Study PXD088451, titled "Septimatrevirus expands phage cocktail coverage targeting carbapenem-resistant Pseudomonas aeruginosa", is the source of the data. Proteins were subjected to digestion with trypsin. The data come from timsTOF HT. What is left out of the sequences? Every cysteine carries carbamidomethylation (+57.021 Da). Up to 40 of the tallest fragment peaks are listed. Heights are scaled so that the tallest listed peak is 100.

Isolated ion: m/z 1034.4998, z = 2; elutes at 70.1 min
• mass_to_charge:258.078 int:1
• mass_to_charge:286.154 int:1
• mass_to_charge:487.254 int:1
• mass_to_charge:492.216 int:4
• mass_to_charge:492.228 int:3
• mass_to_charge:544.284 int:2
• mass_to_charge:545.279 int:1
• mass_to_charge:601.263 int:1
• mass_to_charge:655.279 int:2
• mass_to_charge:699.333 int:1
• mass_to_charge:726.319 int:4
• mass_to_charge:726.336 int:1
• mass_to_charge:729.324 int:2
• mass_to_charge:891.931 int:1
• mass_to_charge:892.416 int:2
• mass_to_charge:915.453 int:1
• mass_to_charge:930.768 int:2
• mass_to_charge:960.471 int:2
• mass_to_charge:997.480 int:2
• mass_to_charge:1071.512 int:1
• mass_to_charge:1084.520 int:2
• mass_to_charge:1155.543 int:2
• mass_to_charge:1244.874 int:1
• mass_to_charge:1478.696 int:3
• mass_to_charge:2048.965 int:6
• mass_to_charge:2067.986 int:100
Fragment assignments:
492.228,y4
655.279,y5 +Y
726.319,y6 +A
997.480,y9 +SAL
1084.520,y10 +S
1155.543,y11 +A
891.931,y17++
286.154,b2 +WV
601.263,b5 +EAD
729.324,b6 +Q
1071.512,b10
2067.986,p
Possible identities: {"WVEADQALASSALAYCQGK": "99%"}
PTMs: only the fixed ones
Molecular formula: C90H138N24O30S
Calculated mass: 2066.9731 Da
Matched intensity: 81%
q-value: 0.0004